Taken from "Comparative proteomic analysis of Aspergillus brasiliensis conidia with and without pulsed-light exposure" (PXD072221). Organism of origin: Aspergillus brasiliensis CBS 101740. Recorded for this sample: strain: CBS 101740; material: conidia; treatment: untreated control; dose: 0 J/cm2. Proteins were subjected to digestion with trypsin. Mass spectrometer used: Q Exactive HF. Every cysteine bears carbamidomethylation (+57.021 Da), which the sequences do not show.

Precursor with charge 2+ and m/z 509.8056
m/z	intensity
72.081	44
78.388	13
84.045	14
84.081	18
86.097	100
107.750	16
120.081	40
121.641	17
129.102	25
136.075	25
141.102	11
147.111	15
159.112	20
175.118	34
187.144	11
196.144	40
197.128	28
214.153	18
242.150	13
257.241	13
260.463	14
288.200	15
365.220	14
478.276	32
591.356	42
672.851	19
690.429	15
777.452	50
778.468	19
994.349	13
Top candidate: QLSVLGVFR (confidence 99%)
Formula: C47H79N13O12; Error: -0.5 ppm; Matched intensity: 54%; Bond coverage: 5 of 8; Source protein: Serum paraoxonase/arylesterase family protein (ASPBRDRAFT_114000, A0A1L9V3F1); Location: 24-32; Species: Aspergillus brasiliensis; Neutral mass: 1017.597 Da; Stretches of unproven order: Q1-L2, G6-F8
Explained peaks: imm. L/I at 86.097 | y7 at 777.452 | imm. V at 72.081 | y5 at 591.356 | imm. F at 120.081 | y1 at 175.118 | y4 at 478.276 | a2 at 214.153 | y6 at 690.429 | imm. Q-NH3 at 84.045 | b2 at 242.150